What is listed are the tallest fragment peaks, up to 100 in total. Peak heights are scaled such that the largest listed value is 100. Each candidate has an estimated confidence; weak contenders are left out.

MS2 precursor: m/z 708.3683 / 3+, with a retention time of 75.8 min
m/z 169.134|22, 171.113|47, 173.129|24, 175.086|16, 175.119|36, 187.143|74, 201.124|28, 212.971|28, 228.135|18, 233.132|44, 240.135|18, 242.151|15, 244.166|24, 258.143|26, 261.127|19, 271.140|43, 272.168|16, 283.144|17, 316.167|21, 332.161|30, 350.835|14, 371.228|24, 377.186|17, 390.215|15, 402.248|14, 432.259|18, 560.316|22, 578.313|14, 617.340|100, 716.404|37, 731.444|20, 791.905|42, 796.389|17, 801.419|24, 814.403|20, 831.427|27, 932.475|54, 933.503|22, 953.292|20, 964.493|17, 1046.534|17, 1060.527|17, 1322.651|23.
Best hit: AAQLGFGGVYVQTDVGGAGLSR
Match confidence: 99%
Molecular formula: C93H147N27O30 | Monoisotopic mass: 2122.0807 Da | Mass error: +1.1 ppm | Intensity explained: 44% | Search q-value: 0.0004 | From protein: Isobutyryl-CoA dehydrogenase, mitochondrial (ACAD8, Q0NXR6) | Position in protein: 82-103 | Precursor neutral mass: 2122.083 Da
Peak labels: 175.119 y1, 240.135 internal GLS-H2O, 242.151 internal AGL, 258.143 internal GLS, 271.140 b3, 432.259 y4, 560.316 y6, 617.340 y7, 716.404 y8, 801.419 b9, 814.403 y9-NH3, 831.427 y9, 932.475 y10, 964.493 b10, 1046.534 b11-NH3, 1060.527 y11, 1322.651 y13

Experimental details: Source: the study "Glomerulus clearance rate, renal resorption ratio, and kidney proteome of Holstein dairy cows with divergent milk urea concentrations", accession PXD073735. The specimen is from Bos taurus. Experimental condition: strain: German Holstein; material: kidney cortex and medulla; medium: total mixed ration, 15% crude protein. Proteins were cut into peptides with trypsin. MS/MS acquired on Q Exactive HF.